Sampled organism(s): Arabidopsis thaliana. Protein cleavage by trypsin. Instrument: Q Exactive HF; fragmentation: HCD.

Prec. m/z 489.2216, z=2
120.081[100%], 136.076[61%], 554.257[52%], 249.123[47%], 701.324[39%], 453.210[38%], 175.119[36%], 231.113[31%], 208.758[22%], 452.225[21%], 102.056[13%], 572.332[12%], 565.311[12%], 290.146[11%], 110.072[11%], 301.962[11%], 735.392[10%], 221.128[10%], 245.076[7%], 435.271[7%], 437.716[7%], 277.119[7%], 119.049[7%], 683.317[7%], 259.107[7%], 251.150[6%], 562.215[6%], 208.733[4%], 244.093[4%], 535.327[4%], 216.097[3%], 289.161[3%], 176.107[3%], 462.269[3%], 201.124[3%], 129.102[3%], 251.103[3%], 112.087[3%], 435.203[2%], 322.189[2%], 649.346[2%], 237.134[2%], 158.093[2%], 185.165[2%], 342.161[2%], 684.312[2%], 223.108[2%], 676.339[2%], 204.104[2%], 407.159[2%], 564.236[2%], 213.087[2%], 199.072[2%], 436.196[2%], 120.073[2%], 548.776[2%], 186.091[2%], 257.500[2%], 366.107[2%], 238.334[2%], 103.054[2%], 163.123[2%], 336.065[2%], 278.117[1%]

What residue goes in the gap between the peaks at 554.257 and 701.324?
Observed 147.067, residue mass 147.068, matched to phenylalanine (F).

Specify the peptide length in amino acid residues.
A total of 7 residues.

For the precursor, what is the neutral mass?
The neutral mass is 976.429 Da, from (m/z − 1.00728) × 2.

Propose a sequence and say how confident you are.
1. EFFTYDR [0.99]

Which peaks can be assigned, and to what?
175.119: y1
290.146: y2
453.210: y3
554.257: y4
701.324: y5
277.119: b2
158.093: y1-NH3
435.203: y3-H2O
683.317: y5-H2O
342.161: y5-H2O²⁺
259.107: b2-H2O
102.056: a1
249.123: a2
112.087: imm R-NH3
120.081: imm F
136.076: imm Y

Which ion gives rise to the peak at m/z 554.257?
Ion y4 is the peak at m/z 554.257: the last 4 residues (TYDR), charge 1+.

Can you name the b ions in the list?
b2.

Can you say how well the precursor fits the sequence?
Theory gives m/z 489.2218; the error is then -0.4 ppm.

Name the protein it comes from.
HXXXD-type acyl-transferase family protein (A0MES7), residues 124 to 130; the same sequence is also encoded elsewhere (other genes: 1).